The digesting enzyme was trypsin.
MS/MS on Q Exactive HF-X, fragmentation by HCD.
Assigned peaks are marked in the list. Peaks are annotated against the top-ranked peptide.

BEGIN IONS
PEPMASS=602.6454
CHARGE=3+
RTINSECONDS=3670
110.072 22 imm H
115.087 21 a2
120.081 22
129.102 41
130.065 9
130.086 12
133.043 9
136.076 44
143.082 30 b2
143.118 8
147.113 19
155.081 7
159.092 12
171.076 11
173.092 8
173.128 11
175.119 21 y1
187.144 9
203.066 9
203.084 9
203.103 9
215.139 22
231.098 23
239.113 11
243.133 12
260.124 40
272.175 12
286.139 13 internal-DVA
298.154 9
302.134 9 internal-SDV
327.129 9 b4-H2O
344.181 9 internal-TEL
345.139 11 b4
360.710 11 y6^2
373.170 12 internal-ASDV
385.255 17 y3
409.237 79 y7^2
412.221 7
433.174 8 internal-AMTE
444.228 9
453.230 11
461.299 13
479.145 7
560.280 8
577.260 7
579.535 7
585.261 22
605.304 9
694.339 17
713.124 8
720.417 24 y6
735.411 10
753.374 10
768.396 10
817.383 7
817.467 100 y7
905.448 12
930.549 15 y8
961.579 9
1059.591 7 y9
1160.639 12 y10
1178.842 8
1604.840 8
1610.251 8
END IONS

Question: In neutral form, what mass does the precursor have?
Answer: In daltons, 1804.914, from (m/z − 1.00728) × 3.

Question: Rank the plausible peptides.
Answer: AASDVAMTELPPTHPIR, probability 0.99

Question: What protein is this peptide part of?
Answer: 14-3-3 protein (A0A0F7SL21), residues 178 to 194.

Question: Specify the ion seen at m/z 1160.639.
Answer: What appears at m/z 1160.639 is y10, namely the last 10 residues (TELPPTHPIR), charge 1+.

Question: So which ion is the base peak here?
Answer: The annotation at m/z 817.467 is y7, which stands for the last 7 residues (PPTHPIR), charge 1+.